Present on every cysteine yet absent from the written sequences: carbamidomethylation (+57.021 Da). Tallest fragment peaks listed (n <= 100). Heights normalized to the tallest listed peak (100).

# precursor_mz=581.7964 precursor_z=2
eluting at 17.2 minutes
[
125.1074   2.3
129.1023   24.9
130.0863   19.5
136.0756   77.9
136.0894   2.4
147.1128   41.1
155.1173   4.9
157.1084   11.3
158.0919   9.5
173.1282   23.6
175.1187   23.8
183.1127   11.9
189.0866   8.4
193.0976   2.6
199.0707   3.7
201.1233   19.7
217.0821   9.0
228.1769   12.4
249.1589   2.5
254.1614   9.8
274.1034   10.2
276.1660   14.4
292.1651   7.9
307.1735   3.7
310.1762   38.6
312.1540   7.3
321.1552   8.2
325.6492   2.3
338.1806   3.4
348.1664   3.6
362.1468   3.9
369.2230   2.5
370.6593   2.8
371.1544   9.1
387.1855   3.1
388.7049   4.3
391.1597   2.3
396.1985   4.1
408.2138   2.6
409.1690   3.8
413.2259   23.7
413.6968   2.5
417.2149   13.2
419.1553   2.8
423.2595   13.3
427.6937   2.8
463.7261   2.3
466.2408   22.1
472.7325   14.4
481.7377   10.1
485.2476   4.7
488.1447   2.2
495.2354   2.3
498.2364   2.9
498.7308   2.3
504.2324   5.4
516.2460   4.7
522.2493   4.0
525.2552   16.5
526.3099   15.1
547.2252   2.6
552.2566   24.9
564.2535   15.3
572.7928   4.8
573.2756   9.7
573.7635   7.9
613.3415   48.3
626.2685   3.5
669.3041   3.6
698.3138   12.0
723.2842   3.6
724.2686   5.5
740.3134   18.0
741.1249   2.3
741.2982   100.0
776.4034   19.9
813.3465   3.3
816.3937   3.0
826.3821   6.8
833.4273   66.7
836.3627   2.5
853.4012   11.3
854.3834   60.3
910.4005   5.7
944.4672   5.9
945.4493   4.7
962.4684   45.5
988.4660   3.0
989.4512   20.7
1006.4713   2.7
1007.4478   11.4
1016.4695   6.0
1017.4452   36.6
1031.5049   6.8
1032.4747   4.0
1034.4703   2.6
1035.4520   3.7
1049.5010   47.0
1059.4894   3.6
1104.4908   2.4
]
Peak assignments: 136.0756 Imm-Y, 833.4273 y7, 613.3415 y5, 1049.5010 y9, 962.4684 y8, 175.1187 y1, 413.2259 y3, 173.1282 a2, 776.4034 y6, 201.1233 b2, 525.2552 y9(2+), 526.3099 y4, 276.1660 y2, 472.7325 y8-H2O(2+), 417.2149 y7(2+), 183.1127 b2-H2O, 157.1084 y1-H2O, 274.1034 int(SEG), 481.7377 y8(2+), 158.0919 y1-NH3, 217.0821 int(SE), 189.0866 int(SE-CO), 312.1540 b3-H2O, 944.4672 y8-H2O, 572.7928 prec-H2O(2+), 945.4493 y8-NH3, 516.2460 y9-H2O(2+), 388.7049 y6(2+), 396.1985 y3-NH3, 1032.4747 y9-NH3, 307.1735 y5(2+), 199.0707 int(SE-H2O), 338.1806 int(SIH), 387.1855 b4, 988.4660 b9, 816.3937 y7-NH3, 408.2138 y7-H2O(2+)
ID: LSEGYSIHTR
P(correct): 99%
Close rivals: nothing close
Mods: none
Formula: C50H79N15O17
Error: +0.4 ppm
From protein: Proteasome subunit beta type-1 (PSMB1, F6YYB1)
Residues: 222-231
Organism: Equus caballus

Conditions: The sample is from Equus caballus. Paired proteomic comparison of seminal plasma and spermatozoa fractions obtained from the same ejaculates of adult stallions. The aim is to compare abundance-based functional specialization between the two semen compartments. Experimental condition: material: seminal plasma. The sample was digested using trypsin. Mass spectrometer: Q Exactive HF. Fragmentation method: HCD.